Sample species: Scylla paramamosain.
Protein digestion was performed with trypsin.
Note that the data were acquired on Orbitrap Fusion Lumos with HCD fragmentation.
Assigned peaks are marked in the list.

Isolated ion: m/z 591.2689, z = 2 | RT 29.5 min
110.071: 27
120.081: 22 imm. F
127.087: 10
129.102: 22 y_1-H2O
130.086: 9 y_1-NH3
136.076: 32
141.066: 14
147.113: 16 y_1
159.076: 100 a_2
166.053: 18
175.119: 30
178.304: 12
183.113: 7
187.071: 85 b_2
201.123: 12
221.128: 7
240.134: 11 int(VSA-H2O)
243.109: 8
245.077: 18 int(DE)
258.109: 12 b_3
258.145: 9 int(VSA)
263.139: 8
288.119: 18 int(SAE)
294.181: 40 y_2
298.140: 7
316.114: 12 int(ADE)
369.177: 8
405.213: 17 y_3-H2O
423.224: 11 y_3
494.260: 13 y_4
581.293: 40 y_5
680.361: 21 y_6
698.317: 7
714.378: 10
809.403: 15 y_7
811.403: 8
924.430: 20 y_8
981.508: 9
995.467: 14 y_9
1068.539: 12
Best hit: DAADEVSAEFK
Estimated probability: 99%
Also possible: none close
PTMs: none
Calculated monoisotopic mass: 1180.5248 Da
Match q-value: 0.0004
Protein: Microtubule-actin cross-linking factor 1 (O3P69_011965, A0AAW0SK90)
Position in protein: 4574-4584
Protein's organism: Scylla paramamosain
Neutral mass: 1180.523 Da
Residues the ladder does not order: D1-A2